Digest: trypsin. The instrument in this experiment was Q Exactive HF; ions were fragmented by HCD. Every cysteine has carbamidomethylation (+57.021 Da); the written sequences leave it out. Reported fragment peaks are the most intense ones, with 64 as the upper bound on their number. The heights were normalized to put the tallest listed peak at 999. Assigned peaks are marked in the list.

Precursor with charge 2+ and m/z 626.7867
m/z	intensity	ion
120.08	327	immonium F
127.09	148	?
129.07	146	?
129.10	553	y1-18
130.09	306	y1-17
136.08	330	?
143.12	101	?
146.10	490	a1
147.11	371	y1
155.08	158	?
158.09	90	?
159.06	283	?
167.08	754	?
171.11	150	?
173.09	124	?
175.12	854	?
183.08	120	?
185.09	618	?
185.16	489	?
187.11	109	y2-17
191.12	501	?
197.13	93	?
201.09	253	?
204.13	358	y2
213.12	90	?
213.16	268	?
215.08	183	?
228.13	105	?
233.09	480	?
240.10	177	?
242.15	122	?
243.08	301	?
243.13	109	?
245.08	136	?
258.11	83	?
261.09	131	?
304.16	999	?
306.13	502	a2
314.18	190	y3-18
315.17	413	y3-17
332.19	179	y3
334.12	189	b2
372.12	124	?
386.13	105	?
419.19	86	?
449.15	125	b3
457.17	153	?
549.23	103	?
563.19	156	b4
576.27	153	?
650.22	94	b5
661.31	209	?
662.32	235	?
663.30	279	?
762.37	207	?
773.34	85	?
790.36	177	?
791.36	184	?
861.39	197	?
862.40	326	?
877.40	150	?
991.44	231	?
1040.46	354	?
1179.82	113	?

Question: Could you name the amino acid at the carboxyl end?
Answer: K (lysine).

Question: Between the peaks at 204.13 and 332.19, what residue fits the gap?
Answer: Gap 128.06: glutamine (Q), residue mass 128.06.

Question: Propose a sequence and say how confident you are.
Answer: [Delta:H(2)C(2)]-FCDNSSAIQGK [strong]